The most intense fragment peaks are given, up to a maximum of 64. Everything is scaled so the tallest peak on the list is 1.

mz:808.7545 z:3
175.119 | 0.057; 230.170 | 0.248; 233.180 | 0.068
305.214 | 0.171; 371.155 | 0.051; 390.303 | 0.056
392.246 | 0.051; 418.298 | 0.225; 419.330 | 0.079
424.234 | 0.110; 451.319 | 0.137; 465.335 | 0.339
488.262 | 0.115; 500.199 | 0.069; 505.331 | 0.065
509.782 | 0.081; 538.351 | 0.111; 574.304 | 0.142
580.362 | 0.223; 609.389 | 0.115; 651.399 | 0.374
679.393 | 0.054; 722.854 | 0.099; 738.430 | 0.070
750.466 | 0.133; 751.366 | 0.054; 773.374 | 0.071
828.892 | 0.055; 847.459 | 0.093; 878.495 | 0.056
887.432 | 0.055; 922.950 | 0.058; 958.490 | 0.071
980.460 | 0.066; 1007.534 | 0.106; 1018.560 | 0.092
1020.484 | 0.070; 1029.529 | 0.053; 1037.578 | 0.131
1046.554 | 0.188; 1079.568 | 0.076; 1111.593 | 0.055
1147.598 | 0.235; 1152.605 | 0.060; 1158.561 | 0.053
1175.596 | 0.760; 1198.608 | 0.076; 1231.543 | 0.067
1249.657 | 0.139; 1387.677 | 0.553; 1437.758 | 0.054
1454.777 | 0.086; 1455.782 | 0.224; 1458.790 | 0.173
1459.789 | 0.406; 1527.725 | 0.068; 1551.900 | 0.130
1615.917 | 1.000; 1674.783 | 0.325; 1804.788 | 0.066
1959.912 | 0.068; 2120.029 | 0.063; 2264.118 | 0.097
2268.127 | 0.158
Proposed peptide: no peptide assigned

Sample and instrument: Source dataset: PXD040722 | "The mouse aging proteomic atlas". In terms of species, the sample is from Mus musculus. Sample details: strain: C57BL/6J; genotype: wild type; mixed in run: ages 6, 15, 24 and 30 months. The proteins underwent trypsin digestion. What were the spectra measured on? Orbitrap Fusion Lumos.